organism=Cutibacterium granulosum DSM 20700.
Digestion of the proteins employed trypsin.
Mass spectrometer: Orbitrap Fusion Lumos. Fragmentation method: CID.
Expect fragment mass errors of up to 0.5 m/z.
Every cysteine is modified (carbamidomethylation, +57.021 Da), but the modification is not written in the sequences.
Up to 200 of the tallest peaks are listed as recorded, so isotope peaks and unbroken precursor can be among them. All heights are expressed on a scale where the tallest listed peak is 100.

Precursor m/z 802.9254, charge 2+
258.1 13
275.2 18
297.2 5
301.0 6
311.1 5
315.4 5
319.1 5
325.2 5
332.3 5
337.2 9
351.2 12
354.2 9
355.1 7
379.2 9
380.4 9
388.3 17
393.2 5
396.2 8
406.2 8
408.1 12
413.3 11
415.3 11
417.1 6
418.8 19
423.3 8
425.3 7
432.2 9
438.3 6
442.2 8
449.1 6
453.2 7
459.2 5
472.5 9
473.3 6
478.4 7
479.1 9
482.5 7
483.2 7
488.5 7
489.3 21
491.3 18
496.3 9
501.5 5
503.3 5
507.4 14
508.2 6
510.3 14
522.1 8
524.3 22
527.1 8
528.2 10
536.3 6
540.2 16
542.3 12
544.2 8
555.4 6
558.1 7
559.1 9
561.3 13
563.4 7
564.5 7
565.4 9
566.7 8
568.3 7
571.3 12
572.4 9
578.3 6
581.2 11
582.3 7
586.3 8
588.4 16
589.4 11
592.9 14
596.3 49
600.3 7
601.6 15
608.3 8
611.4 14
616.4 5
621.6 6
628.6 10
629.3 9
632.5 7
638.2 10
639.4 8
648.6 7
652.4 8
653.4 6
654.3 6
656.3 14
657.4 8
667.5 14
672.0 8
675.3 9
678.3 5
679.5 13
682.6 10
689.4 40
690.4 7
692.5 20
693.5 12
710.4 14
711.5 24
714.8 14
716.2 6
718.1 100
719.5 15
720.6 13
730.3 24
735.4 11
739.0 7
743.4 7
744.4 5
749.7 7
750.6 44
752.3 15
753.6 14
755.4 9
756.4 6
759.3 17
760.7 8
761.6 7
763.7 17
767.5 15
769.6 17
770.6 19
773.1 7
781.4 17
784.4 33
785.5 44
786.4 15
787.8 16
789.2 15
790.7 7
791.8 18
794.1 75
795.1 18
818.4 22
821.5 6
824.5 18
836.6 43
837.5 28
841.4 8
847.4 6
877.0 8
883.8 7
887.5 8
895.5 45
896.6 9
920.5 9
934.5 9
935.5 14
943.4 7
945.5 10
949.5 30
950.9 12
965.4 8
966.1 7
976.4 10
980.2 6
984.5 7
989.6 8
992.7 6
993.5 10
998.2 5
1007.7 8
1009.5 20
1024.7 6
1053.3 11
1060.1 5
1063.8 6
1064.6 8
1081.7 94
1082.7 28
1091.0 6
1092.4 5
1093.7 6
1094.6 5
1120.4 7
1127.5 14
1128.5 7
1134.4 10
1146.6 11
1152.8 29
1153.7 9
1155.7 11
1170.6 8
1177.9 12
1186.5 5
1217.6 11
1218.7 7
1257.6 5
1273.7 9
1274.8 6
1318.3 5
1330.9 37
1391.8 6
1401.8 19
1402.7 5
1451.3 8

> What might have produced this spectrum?
#1 VAGPQAGEALDHALAGK | very strong

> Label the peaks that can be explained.
275.2 y3
297.2 a4
325.2 b4
388.3 y4
425.3 a5
453.2 b5
496.3 a6
507.4 b6-NH3
508.2 b6-NH3 isotope
524.3 b6
563.4 b7-H2O
596.3 y6
689.4 y14++
710.4 b8
711.5 y7
718.1 y15++
781.4 b9
794.1 precursor-H2O++
824.5 y8
895.5 y9
896.6 y9 isotope
1009.5 b11
1024.7 y10
1064.6 y11-NH3
1081.7 y11
1082.7 y11 isotope
1146.6 b12
1152.8 y12
1153.7 y12 isotope
1217.6 b13
1218.7 b13 isotope
1330.9 b14
1401.8 b15
1402.7 b15 isotope

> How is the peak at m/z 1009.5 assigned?
The annotation at m/z 1009.5 is b11, which stands for the first 11 residues (VAGPQAGEALD), charge 1+.

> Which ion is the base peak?
m/z 718.1 is labelled y15++, which refers to the last 15 residues (GPQAGEALDHALAGK), charge 2+.

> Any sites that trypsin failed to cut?
No.